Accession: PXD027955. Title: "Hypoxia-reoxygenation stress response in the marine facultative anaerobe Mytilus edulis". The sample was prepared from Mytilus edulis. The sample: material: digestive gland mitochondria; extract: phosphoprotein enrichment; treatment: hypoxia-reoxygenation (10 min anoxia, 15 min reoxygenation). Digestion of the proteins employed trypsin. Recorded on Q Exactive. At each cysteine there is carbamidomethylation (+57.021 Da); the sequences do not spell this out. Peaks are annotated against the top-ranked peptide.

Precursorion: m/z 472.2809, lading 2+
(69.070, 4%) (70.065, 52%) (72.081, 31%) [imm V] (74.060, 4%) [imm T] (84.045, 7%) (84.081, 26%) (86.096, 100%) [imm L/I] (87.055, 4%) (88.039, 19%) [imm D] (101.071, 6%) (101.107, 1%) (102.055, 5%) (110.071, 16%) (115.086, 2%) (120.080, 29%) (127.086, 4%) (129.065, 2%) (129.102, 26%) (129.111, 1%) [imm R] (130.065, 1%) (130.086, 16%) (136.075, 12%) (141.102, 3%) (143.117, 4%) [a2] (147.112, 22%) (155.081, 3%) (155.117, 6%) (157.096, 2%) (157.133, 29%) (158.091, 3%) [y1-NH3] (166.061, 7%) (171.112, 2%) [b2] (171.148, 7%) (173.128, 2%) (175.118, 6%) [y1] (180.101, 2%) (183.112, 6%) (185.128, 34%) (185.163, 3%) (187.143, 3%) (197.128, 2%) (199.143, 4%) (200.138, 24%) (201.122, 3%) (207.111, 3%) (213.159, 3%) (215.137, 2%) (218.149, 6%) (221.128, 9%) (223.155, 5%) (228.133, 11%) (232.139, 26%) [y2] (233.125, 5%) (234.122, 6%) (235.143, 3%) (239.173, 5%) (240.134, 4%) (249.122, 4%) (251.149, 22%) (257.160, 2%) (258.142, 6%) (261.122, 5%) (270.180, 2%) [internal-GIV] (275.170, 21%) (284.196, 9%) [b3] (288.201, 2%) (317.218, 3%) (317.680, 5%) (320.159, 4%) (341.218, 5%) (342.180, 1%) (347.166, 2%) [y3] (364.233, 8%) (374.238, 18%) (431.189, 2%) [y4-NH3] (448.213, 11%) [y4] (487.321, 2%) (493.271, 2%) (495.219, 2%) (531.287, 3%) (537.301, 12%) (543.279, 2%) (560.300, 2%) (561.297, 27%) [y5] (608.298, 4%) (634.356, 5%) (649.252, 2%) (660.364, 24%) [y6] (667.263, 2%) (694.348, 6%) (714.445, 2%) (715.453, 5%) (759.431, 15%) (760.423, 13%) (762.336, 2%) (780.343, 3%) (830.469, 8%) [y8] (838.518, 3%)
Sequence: IGIVLTDGR
Estimated confidence: 0.99
Not ruled out: none
Calculated mass: 942.5498 Da
Mass error: -2.7 ppm
Intensity explained: 31%
Bonds covered: 8 of 8
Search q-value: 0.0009
Neutral mass: 942.547 Da
Order taken from the database: none